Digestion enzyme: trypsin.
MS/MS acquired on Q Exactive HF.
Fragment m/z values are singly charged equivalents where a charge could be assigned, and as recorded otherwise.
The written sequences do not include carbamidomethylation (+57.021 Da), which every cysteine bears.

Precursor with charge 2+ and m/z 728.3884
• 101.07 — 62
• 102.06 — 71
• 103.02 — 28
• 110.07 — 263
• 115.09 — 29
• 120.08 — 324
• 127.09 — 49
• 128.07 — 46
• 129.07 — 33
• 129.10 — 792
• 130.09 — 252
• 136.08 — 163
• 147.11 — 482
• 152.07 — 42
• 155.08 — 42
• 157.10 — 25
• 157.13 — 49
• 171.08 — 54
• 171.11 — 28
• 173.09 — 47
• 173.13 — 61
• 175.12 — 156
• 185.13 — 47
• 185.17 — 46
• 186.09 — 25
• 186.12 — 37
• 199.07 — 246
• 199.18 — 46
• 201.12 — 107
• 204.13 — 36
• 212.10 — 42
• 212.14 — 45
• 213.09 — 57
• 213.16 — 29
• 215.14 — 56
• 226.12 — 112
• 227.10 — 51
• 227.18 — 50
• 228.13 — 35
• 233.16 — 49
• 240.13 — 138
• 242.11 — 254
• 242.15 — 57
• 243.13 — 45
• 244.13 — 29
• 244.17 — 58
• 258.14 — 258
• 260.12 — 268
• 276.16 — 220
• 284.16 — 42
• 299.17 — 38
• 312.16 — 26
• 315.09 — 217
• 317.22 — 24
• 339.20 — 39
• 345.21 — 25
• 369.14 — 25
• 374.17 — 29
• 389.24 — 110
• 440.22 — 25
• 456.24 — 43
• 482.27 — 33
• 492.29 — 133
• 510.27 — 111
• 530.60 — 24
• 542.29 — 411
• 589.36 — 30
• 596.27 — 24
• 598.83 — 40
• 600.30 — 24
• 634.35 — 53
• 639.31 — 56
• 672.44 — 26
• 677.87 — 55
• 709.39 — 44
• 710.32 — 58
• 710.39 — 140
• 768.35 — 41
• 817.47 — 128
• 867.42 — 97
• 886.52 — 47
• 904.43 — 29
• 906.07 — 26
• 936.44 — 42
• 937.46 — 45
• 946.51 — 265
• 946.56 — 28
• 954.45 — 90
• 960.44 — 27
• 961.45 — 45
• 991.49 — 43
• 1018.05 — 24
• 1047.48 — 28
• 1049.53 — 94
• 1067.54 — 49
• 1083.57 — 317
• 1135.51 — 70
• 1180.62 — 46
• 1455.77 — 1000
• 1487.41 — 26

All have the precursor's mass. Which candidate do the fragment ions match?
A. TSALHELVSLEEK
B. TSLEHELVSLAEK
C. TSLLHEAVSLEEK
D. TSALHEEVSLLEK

D
Tally of matched b and y ions: 13 for A, 5 for B, 5 for C and 19 for D.

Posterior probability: 0.99
Assignments: 1455.77 (parent); 129.10 (y1-H2O); 147.11 (y1); 542.29 (y9++); 1083.57 (y9); 260.12 (b3); 946.51 (y8); 110.07 (imm H); 258.14 (y2-H2O); 242.11 (b3-H2O); 130.09 (y1-NH3); 276.16 (y2); 817.47 (y7); 510.27 (b5); 389.24 (y3); 201.12 (SL internal); 867.42 (b8); 1049.53 (b10-H2O); 954.45 (b9); 102.06 (imm E); 173.13 (SL-CO internal); 215.14 (LE-CO internal); 639.31 (b6); 677.87 (y12++); 171.08 (b2-H2O); 634.35 (y11++); 227.18 (LL internal); 1067.54 (b10); 157.13 (AL-CO internal); 185.13 (AL internal); 199.18 (LL-CO internal); 1180.62 (b11); 243.13 (LE internal); 936.44 (b9-H2O); 768.35 (b7); 598.83 (y10++); 482.27 (a5); 589.36 (y5)